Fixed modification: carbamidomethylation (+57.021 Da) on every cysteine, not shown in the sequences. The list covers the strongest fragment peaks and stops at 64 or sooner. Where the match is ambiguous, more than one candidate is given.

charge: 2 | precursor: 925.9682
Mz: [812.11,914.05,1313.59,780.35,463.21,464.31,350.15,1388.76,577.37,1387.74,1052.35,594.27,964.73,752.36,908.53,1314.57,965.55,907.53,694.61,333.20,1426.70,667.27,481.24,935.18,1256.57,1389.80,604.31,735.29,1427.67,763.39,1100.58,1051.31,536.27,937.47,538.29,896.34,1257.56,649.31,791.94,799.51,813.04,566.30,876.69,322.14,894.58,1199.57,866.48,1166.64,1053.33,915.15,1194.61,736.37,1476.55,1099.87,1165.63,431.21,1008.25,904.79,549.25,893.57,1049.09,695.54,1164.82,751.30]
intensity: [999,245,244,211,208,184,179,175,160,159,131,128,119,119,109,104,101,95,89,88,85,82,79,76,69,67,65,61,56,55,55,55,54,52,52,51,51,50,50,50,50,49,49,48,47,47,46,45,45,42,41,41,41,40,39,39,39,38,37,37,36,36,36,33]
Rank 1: VEPVLGGFDADNYVTVR
Estimated probability: 0.99
PTMs: none
Molecular formula: C83H127N21O27
From protein: Prolyl endopeptidase (KP509_28G031500, A0A8T2RCL4)
Position in protein: 512-528
Taxon: Ceratopteris richardii
Order taken from the database: V1-E2, N12-V14, T15-R17
Interpreted peaks: [(751.30, "y6"), (866.48, "y7"), (937.47, "y8"), (1052.35, "y9"), (1199.57, "y10"), (1256.57, "y11"), (1313.59, "y12"), (1426.70, "y13"), (763.39, "y14(2+)"), (812.11, "y15(2+)"), (538.29, "b5"), (799.51, "b8"), (1100.58, "b11"), (1476.55, "b14"), (577.37, "b6-18"), (896.34, "b9-18"), (1053.33, "y9 isotope"), (1257.56, "y11 isotope"), (1314.57, "y12 isotope"), (1427.67, "y13 isotope")]

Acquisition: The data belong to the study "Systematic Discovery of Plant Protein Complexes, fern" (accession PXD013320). The sample under study is from Ceratopteris richardii. Conditions of this sample: run type: fraction series; material: frond extract; extract: native extract, size exclusion chromatography. Digestion: trypsin. Instrument | Orbitrap Fusion. Fragments were measured at unit resolution, so match them within 0.5 m/z.